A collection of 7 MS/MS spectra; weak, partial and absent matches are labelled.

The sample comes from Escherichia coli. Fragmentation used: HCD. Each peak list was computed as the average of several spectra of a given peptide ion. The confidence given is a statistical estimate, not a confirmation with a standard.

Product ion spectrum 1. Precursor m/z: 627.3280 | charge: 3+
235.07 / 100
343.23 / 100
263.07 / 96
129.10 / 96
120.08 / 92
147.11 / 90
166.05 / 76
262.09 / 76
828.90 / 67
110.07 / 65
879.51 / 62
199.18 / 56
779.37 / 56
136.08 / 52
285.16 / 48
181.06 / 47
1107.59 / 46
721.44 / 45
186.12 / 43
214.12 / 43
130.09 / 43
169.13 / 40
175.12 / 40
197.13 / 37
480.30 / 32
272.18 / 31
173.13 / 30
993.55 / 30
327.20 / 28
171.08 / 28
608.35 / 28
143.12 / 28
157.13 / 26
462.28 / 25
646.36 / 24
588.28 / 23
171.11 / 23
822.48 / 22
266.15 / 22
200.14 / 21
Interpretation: NM[Oxidation]IN[Deamidated]VALNNGTLQHPVK
Probability correct: 0.50
Alternative assignments: N[Deamidated]M[Oxidation]INVALNNGTLQHPVK, probability 0.45
Fragment ions, taking the likeliest candidate:
235.07 / 100 <unknown>
343.23 / 100 <y3>
263.07 / 96 <unknown>
129.10 / 96 <y1-H2O>
120.08 / 92 <unknown>
147.11 / 90 <y1>
166.05 / 76 <unknown>
262.09 / 76 <b2>
828.90 / 67 <unknown>
110.07 / 65 <immonium H>
879.51 / 62 <y8>
199.18 / 56 <unknown>
779.37 / 56 <unknown>
136.08 / 52 <unknown>
285.16 / 48 <unknown>
181.06 / 47 <unknown>
1107.59 / 46 <y10>
721.44 / 45 <y6>
186.12 / 43 <unknown>
214.12 / 43 <unknown>
130.09 / 43 <y1-NH3>
169.13 / 40 <unknown>
175.12 / 40 <unknown>
197.13 / 37 <unknown>
480.30 / 32 <y4>
272.18 / 31 <unknown>
173.13 / 30 <unknown>
993.55 / 30 <y9>
327.20 / 28 <unknown>
171.08 / 28 <unknown>
608.35 / 28 <y5>
143.12 / 28 <unknown>
157.13 / 26 <unknown>
462.28 / 25 <y4-H2O>
646.36 / 24 <y12 2+>
588.28 / 23 <unknown>
171.11 / 23 <unknown>
822.48 / 22 <y7>
266.15 / 22 <unknown>
200.14 / 21 <unknown>

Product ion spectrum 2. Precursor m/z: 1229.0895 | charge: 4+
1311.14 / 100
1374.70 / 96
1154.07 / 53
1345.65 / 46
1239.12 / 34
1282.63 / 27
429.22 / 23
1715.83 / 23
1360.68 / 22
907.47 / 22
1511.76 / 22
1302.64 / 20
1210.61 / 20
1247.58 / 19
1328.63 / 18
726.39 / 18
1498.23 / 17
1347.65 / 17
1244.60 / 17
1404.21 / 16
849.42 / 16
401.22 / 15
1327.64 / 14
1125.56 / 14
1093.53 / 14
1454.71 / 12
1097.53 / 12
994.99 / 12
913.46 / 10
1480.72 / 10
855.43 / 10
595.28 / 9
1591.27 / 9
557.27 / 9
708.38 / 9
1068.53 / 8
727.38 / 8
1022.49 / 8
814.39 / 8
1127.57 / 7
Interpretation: MSPLPTVEN[Deamidated]QFTPTTAW[Oxidation]STSVGSGIGNFYSNLHPALADNVVYAADR
Probability correct: 0.80
Alternative assignments: MSPLPTVEN[Deamidated]QFTP[Oxidation]TTAWSTSVGSGIGNFYSNLHPALADNVVYAADR, probability 0.05; none of these, probability 0.15
Fragment ions, taking the likeliest candidate:
1311.14 / 100 <y25 2+>
1374.70 / 96 <y13>
1154.07 / 53 <y21 2+>
1345.65 / 46 <unknown>
1239.12 / 34 <y23 2+>
1282.63 / 27 <y24 2+>
429.22 / 23 <b4>
1715.83 / 23 <unknown>
1360.68 / 22 <y26 2+>
907.47 / 22 <y8>
1511.76 / 22 <y14>
1302.64 / 20 <y25-NH3 2+>
1210.61 / 20 <y22 2+>
1247.58 / 19 <unknown>
1328.63 / 18 <b12-H2O>
726.39 / 18 <b7>
1498.23 / 17 <y29 2+>
1347.65 / 17 <unknown>
1244.60 / 17 <unknown>
1404.21 / 16 <y27 2+>
849.42 / 16 <unknown>
401.22 / 15 <a4>
1327.64 / 14 <unknown>
1125.56 / 14 <y20 2+>
1093.53 / 14 <y10>
1454.71 / 12 <y28 2+>
1097.53 / 12 <unknown>
994.99 / 12 <y18 2+>
913.46 / 10 <y17 2+>
1480.72 / 10 <unknown>
855.43 / 10 <b8>
595.28 / 9 <y5>
1591.27 / 9 <unknown>
557.27 / 9 <unknown>
708.38 / 9 <b7-H2O>
1068.53 / 8 <y19 2+>
727.38 / 8 <unknown>
1022.49 / 8 <y9>
814.39 / 8 <unknown>
1127.57 / 7 <unknown>

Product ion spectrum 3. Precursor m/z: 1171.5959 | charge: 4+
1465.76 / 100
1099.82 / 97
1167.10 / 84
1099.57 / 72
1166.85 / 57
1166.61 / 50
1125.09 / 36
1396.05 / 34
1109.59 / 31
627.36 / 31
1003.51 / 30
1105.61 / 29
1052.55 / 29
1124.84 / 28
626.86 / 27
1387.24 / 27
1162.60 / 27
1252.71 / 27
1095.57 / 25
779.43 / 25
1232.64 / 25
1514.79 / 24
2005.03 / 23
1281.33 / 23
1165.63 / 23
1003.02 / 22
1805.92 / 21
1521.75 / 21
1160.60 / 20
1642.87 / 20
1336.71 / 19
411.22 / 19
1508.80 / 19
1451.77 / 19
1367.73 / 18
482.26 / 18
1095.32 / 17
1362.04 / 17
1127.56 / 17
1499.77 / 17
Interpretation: NATPITN[Deamidated]KFTN[Deamidated]TSGFAN[Deamidated]KTQDVLLVAQYQFDFGLRPSIAYTK
Probability correct: 0.25
Alternative assignments: N[Deamidated]ATPITN[Deamidated]KFTNTSGFAN[Deamidated]KTQDVLLVAQYQFDFGLRPSIAYTK, probability 0.25; N[Deamidated]ATPITNKFTN[Deamidated]TSGFAN[Deamidated]KTQDVLLVAQYQFDFGLRPSIAYTK, probability 0.25; N[Deamidated]ATPITN[Deamidated]KFTN[Deamidated]TSGFANKTQDVLLVAQYQFDFGLRPSIAYTK, probability 0.15
Fragment ions, taking the likeliest candidate:
1465.76 / 100 <unknown>
1099.82 / 97 <unknown>
1167.10 / 84 <precursor-H2O 4+>
1099.57 / 72 <unknown>
1166.85 / 57 <unknown>
1166.61 / 50 <unknown>
1125.09 / 36 <unknown>
1396.05 / 34 <unknown>
1109.59 / 31 <unknown>
627.36 / 31 <y11 2+ isotope>
1003.51 / 30 <y17 2+ isotope>
1105.61 / 29 <unknown>
1052.55 / 29 <y18 2+>
1124.84 / 28 <unknown>
626.86 / 27 <y11 2+>
1387.24 / 27 <y24 2+>
1162.60 / 27 <unknown>
1252.71 / 27 <y11>
1095.57 / 25 <unknown>
779.43 / 25 <y7>
1232.64 / 25 <y33 3+>
1514.79 / 24 <y13>
2005.03 / 23 <y17>
1281.33 / 23 <unknown>
1165.63 / 23 <y20 2+>
1003.02 / 22 <y17 2+>
1805.92 / 21 <y15>
1521.75 / 21 <unknown>
1160.60 / 20 <y31 3+>
1642.87 / 20 <y14>
1336.71 / 19 <y23 2+>
411.22 / 19 <y3>
1508.80 / 19 <y26 2+>
1451.77 / 19 <unknown>
1367.73 / 18 <y12>
482.26 / 18 <y4>
1095.32 / 17 <unknown>
1362.04 / 17 <unknown>
1127.56 / 17 <unknown>
1499.77 / 17 <y26-H2O 2+>

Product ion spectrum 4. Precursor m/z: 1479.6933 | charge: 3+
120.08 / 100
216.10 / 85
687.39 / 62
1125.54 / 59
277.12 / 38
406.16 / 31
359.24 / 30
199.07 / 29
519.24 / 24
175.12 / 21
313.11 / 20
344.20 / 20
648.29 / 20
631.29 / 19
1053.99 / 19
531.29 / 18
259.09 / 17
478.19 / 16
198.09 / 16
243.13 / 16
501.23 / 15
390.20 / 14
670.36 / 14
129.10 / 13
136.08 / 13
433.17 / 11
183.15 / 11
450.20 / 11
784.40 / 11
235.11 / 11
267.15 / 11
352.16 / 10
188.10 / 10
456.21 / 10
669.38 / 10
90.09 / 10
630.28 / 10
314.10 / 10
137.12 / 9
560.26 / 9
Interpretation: NTDFFGLVDGLN[Deamidated]FAVQYQGKN[Deamidated]GNPSGEGFTSGVTNN[Deamidated]GRDALR
Probability correct: 0.45
Alternative assignments: NTDFFGLVDGLNFAVQYQGKN[Deamidated]GNPSGEGFTSGVTN[Deamidated]N[Deamidated]GRDALR, probability 0.10; none of these, probability 0.45
Fragment ions, taking the likeliest candidate:
120.08 / 100 <immonium F>
216.10 / 85 <b2>
687.39 / 62 <y6>
1125.54 / 59 <unknown>
277.12 / 38 <unknown>
406.16 / 31 <unknown>
359.24 / 30 <y3>
199.07 / 29 <b2-NH3>
519.24 / 24 <unknown>
175.12 / 21 <y1>
313.11 / 20 <b3-H2O>
344.20 / 20 <y6 2+>
648.29 / 20 <unknown>
631.29 / 19 <unknown>
1053.99 / 19 <y21 2+>
531.29 / 18 <unknown>
259.09 / 17 <unknown>
478.19 / 16 <b4>
198.09 / 16 <b2-H2O>
243.13 / 16 <unknown>
501.23 / 15 <unknown>
390.20 / 14 <unknown>
670.36 / 14 <y6-NH3>
129.10 / 13 <unknown>
136.08 / 13 <immonium Y>
433.17 / 11 <unknown>
183.15 / 11 <unknown>
450.20 / 11 <a4>
784.40 / 11 <y7-H2O>
235.11 / 11 <unknown>
267.15 / 11 <unknown>
352.16 / 10 <internal FFG>
188.10 / 10 <a2>
456.21 / 10 <unknown>
669.38 / 10 <y6-H2O>
90.09 / 10 <unknown>
630.28 / 10 <unknown>
314.10 / 10 <b3-NH3>
137.12 / 9 <unknown>
560.26 / 9 <unknown>

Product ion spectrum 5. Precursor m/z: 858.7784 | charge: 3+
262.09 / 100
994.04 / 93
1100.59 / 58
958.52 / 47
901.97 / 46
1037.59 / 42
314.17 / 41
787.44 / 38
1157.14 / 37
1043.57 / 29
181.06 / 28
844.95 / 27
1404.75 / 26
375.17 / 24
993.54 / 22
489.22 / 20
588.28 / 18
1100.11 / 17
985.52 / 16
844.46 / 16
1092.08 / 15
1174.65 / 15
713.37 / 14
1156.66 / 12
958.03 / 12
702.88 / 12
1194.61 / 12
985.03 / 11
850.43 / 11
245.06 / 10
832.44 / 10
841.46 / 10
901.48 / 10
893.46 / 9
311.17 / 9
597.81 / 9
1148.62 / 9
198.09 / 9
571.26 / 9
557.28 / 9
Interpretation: NM[Oxidation]INVALNN[Deamidated]GTLQHPVKGVHTGSR
Probability correct: 0.90
Alternative assignments: NM[Oxidation]INVALN[Deamidated]NGTLQHPVKGVHTGSR, probability 0.10
Fragment ions, taking the likeliest candidate:
262.09 / 100 <b2>
994.04 / 93 <y19 2+>
1100.59 / 58 <y21 2+>
958.52 / 47 <y18 2+>
901.97 / 46 <y17 2+>
1037.59 / 42 <y10>
314.17 / 41 <unknown>
787.44 / 38 <y15 2+>
1157.14 / 37 <y22 2+>
1043.57 / 29 <y20 2+>
181.06 / 28 <unknown>
844.95 / 27 <y16 2+>
1404.75 / 26 <unknown>
375.17 / 24 <b3>
993.54 / 22 <unknown>
489.22 / 20 <b4>
588.28 / 18 <b5>
1100.11 / 17 <unknown>
985.52 / 16 <y19-NH3 2+>
844.46 / 16 <unknown>
1092.08 / 15 <y21-NH3 2+>
1174.65 / 15 <y11>
713.37 / 14 <y7>
1156.66 / 12 <unknown>
958.03 / 12 <unknown>
702.88 / 12 <unknown>
1194.61 / 12 <unknown>
985.03 / 11 <y19-H2O 2+>
850.43 / 11 <unknown>
245.06 / 10 <b2-NH3>
832.44 / 10 <unknown>
841.46 / 10 <unknown>
901.48 / 10 <unknown>
893.46 / 9 <y17-NH3 2+>
311.17 / 9 <b3-CH4SO>
597.81 / 9 <unknown>
1148.62 / 9 <unknown>
198.09 / 9 <b2-CH4SO>
571.26 / 9 <b5-NH3>
557.28 / 9 <y5>

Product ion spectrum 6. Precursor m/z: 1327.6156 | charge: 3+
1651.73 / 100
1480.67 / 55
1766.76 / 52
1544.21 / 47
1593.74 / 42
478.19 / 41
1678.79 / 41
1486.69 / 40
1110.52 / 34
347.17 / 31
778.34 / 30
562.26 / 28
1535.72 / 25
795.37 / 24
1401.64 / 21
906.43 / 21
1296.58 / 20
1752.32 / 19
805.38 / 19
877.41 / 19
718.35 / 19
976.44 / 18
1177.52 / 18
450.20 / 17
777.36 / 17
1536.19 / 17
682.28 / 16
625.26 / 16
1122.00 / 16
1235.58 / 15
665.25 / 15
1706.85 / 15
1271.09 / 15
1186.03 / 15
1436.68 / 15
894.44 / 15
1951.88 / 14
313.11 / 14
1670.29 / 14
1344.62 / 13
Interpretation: NTDFFGLVDGLNFAVQYQGKN[Deamidated]GNPSGEGFTSGVTNN[Deamidated]GR
Probability correct: 0.90
Alternative assignments: none close
Fragment ions:
1651.73 / 100 <y17>
1480.67 / 55 <y15>
1766.76 / 52 <y18>
1544.21 / 47 <y30 2+>
1593.74 / 42 <y31 2+>
478.19 / 41 <b4>
1678.79 / 41 <y33 2+>
1486.69 / 40 <y29 2+>
1110.52 / 34 <y11>
347.17 / 31 <y3>
778.34 / 30 <b7-NH3>
562.26 / 28 <y5>
1535.72 / 25 <unknown>
795.37 / 24 <b7>
1401.64 / 21 <y27 2+>
906.43 / 21 <y9>
1296.58 / 20 <y13>
1752.32 / 19 <y34 2+>
805.38 / 19 <y8>
877.41 / 19 <b8-NH3>
718.35 / 19 <y7>
976.44 / 18 <y20 2+>
1177.52 / 18 <y23-NH3 2+>
450.20 / 17 <a4>
777.36 / 17 <b7-H2O>
1536.19 / 17 <unknown>
682.28 / 16 <b6>
625.26 / 16 <b5>
1122.00 / 16 <y22 2+>
1235.58 / 15 <y24 2+>
665.25 / 15 <b6-NH3>
1706.85 / 15 <unknown>
1271.09 / 15 <y25 2+>
1186.03 / 15 <y23 2+>
1436.68 / 15 <unknown>
894.44 / 15 <b8>
1951.88 / 14 <y20>
313.11 / 14 <b3-H2O>
1670.29 / 14 <y33-NH3 2+>
1344.62 / 13 <y26 2+>

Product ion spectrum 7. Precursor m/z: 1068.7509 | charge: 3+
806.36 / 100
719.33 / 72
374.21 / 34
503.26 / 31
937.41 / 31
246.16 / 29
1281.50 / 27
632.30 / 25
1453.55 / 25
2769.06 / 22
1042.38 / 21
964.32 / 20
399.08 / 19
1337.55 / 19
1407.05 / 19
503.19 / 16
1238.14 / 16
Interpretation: N[Deamidated]ASNDGSEGMLGAGTGM[Oxidation]DANGGN[Deamidated]GNMSSEEQAR
Probability correct: 0.45
Alternative assignments: N[Deamidated]ASNDGSEGMLGAGTGM[Oxidation]DANGGNGN[Deamidated]MSSEEQAR, probability 0.10; NASN[Deamidated]DGSEGMLGAGTGM[Oxidation]DANGGN[Deamidated]GNMSSEEQAR, probability 0.10; N[Deamidated]ASNDGSEGM[Oxidation]LGAGTGMDANGGN[Deamidated]GNMSSEEQAR, probability 0.05; none of these, probability 0.30
Fragment ions, taking the likeliest candidate:
806.36 / 100 <y7>
719.33 / 72 <y6>
374.21 / 34 <y3>
503.26 / 31 <y4>
937.41 / 31 <y8>
246.16 / 29 <y2>
1281.50 / 27 <unknown>
632.30 / 25 <y5>
1453.55 / 25 <unknown>
2769.06 / 22 <unknown>
1042.38 / 21 <unknown>
964.32 / 20 <b10>
399.08 / 19 <unknown>
1337.55 / 19 <y13>
1407.05 / 19 <unknown>
503.19 / 16 <b5>
1238.14 / 16 <unknown>